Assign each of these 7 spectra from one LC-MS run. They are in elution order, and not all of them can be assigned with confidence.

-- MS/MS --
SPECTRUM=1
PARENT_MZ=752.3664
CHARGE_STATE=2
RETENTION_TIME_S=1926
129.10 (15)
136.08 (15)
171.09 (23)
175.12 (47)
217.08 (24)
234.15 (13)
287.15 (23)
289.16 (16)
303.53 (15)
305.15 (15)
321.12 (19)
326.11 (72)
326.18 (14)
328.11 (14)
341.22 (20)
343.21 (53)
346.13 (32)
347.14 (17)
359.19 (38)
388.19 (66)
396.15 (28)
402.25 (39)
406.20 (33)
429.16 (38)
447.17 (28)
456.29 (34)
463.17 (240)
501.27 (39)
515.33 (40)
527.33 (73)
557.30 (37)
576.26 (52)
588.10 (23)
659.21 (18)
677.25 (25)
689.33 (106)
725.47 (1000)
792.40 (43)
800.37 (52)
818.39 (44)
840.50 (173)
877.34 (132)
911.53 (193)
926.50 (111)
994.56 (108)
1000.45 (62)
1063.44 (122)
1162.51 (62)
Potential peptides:
1) LVQVWC(cam)C(cam)PTPDK selected as M+1	55%
2) other	45%
Measured neutral mass: 1502.718 Da (M+1 peak)
Ion assignments:
129.10 → y1-H2O
341.22 → b3
359.19 → y3
557.30 → y5
877.34 → y7
1063.44 → y8
1162.51 → y9

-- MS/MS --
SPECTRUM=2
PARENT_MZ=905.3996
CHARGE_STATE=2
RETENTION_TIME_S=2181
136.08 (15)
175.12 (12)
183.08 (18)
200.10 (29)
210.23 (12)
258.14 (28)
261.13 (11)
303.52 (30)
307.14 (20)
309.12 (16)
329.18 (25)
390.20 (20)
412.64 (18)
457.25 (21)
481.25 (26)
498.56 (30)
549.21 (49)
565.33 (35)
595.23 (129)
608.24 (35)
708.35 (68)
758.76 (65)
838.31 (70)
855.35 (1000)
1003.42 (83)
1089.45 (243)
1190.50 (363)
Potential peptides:
1) AQSGLYTSFPYC(cam)QC(cam)K	99%
Modifications: carbamidomethylation on C12 and carbamidomethylation on C14
Measured neutral mass: 1808.785 Da
Order not shown by the fragments: A1-Q2, S3-Y6, S8-F9, P10-Y11, C12-Q13, C14-K15
Ion assignments:
136.08 → Imm-Y
183.08 → b2-NH3
200.10 → b2
258.14 → int. SGL
261.13 → int. PY
307.14 → y2
549.21 → int. PYC(cam)Q
595.23 → y4
855.35 → y6
1089.45 → y8
1190.50 → y9

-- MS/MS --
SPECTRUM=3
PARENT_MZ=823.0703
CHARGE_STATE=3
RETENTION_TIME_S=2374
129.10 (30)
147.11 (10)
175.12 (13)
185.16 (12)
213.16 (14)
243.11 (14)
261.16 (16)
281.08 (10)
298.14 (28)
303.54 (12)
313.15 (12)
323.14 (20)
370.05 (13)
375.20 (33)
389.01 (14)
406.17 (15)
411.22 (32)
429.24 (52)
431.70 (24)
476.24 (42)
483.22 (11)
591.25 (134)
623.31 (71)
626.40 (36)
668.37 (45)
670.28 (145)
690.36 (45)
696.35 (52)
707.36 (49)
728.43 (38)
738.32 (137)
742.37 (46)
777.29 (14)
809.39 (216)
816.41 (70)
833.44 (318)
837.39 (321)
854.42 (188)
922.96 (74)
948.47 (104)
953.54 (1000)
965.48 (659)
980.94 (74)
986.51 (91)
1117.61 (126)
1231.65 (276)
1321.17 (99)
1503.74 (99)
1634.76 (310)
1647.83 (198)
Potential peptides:
1) (fo)-RYQDFVKPGSANQDPIFTNNK	85%
2) other	15%
Modifications: formylation on the N-terminus
Measured neutral mass: 2466.189 Da
Order not shown by the fragments: R1-D4, P8-N12, P15-I16
Ion assignments:
129.10 → y1-H2O
147.11 → y1
243.11 → int. NQ
261.16 → y2
313.15 → int. PGSA
375.20 → y3
476.24 → y4
591.25 → b4
623.31 → y5
696.35 → b12++
738.32 → b5
809.39 → a6
816.41 → y7-NH3
833.44 → y7
837.39 → b6
922.96 → b16++
948.47 → y8
965.48 → b7
1634.76 → b14

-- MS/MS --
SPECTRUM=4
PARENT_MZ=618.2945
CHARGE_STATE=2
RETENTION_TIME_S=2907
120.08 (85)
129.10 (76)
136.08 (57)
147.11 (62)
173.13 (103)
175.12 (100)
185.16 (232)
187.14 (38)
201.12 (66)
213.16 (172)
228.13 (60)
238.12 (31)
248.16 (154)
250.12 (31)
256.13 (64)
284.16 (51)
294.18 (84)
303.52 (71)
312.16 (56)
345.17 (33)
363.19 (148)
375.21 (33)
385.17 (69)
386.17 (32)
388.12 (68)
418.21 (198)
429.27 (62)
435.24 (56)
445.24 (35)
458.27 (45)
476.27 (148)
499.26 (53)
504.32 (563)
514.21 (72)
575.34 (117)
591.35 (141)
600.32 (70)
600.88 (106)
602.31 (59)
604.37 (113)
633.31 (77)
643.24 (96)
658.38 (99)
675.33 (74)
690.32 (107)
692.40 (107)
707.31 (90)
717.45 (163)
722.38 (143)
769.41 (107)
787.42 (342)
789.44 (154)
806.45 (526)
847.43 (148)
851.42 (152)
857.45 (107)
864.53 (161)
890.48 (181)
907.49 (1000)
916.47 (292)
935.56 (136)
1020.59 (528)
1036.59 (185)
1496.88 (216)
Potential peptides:
1) (fo)-NLEEM(ox)VLDTK	90%
Modifications: formylation on the N-terminus and oxidation on M5
Measured neutral mass: 1234.574 Da
Order not shown by the fragments: N1-L2
Ion assignments:
129.10 → y1-H2O
147.11 → y1
228.13 → a2
238.12 → b2-H2O
248.16 → y2
256.13 → b2
345.17 → y3-H2O
363.19 → y3
385.17 → b3
476.27 → y4
514.21 → b4
575.34 → y5
643.24 → b5-H2O
658.38 → y6-CH4SO
722.38 → y6
787.42 → y7-CH4SO
851.42 → y7

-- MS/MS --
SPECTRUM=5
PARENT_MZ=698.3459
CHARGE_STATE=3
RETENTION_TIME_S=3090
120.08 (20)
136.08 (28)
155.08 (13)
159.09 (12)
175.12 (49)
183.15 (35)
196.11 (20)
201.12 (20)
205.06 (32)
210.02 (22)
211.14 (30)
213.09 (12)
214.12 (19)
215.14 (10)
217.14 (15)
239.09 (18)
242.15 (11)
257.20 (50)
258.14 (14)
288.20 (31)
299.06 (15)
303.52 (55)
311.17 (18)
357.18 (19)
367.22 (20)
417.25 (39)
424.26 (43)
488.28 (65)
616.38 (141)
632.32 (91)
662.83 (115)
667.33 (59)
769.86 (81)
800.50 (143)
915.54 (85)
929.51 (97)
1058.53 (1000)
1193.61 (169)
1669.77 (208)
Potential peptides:
1) (fo)-GKPIMTDEDYDALKAELR	85%
2) GK(fo)PIMTDEDYDALKAELR	5%
Too few site-determining ions to place the modification firmly.
Modifications: formylation on the N-terminus
Protein: Uncharacterized protein (CHLRE_07g340200v5, A8ITK6)
Taxon: Chlamydomonas reinhardtii
Measured neutral mass: 2092.016 Da
Order not shown by the fragments: G1-K2, T6-E8, D9-D11, A12-L13
Ion assignments, taking the likeliest candidate:
136.08 → Imm-Y
175.12 → y1
196.11 → b2-H2O
214.12 → b2
288.20 → y2
311.17 → b3
417.25 → y3
424.26 → b4
488.28 → y4
616.38 → y5
769.86 → y13++
800.50 → y7
1193.61 → y10
1669.77 → y14

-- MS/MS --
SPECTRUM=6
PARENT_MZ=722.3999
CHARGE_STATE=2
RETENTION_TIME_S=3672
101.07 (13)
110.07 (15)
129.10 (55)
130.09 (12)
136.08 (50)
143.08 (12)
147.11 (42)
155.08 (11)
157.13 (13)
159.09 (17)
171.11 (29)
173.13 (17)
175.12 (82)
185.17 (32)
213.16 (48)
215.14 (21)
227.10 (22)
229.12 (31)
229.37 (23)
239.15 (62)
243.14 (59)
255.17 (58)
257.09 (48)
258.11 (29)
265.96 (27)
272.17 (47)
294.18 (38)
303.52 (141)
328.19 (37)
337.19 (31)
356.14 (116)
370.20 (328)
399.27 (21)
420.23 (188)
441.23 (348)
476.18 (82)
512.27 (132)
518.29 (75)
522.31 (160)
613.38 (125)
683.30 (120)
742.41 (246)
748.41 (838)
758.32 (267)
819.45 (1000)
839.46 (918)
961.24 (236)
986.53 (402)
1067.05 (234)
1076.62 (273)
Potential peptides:
1) (fo)-ILDAAIAPEPIHR	90%
Modifications: formylation on the N-terminus
Protein: Elongation factor Tu, chloroplastic (CHLRE_17g737250v5, A8JCA8)
Taxon: Chlamydomonas reinhardtii
Measured neutral mass: 1442.785 Da
Order not shown by the fragments: I1-L2, P8-E9, P10-H12
Ion assignments:
110.07 → Imm-H
143.08 → int. AA
175.12 → y1
227.10 → int. PE
229.12 → int. LD
255.17 → b2
258.11 → int. DAA
370.20 → b3
441.23 → b4
512.27 → b5
522.31 → y4
748.41 → y6
819.45 → y7
986.53 → y9-NH3

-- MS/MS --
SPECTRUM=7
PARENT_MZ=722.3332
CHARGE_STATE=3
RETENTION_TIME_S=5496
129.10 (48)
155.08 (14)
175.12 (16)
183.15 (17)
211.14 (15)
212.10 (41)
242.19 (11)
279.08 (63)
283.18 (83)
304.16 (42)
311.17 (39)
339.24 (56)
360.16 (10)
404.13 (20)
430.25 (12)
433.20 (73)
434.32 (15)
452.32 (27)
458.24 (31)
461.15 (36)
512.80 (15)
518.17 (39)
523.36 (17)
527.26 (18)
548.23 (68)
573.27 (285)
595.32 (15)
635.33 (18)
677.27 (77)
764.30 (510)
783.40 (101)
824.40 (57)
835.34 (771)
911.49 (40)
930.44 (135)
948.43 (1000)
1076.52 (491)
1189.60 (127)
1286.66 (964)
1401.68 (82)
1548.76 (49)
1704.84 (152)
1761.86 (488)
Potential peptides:
1) C(pyrocam)YPGGVFDPLKLASEDEER	70%
2) other	30%
Measured neutral mass: 2163.978 Da
Ion assignments:
155.08 → int. PG
175.12 → y1
183.15 → int. PL-CO
211.14 → int. PL
212.10 → int. PGG
242.19 → int. LK
279.08 → a2
304.16 → y2
311.17 → int. PGGV
339.24 → int. PLK
360.16 → int. FDP
404.13 → b3
433.20 → y3
452.32 → int. PLKL
458.24 → int. PGGVF
461.15 → b4
518.17 → b5
523.36 → int. PLKLA
548.23 → y4
573.27 → int. PGGVFD
677.27 → y5
764.30 → b7
835.34 → y7
948.43 → y8
1076.52 → y9
1189.60 → y10
1286.66 → y11
1401.68 → b13
1548.76 → y13
1704.84 → y15
1761.86 → y16

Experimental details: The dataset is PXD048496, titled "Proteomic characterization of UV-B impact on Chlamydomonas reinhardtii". Species: Chlamydomonas reinhardtii. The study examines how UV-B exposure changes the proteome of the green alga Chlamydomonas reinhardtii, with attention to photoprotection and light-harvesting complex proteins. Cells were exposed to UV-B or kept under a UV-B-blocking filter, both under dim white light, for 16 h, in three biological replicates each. Recorded for this sample: material: cells, membrane-enriched pellet; treatment: control (UV-B blocked); time: 16 h; medium: High Salt Medium. Digestion was done with trypsin. Which instrument? Q Exactive HF.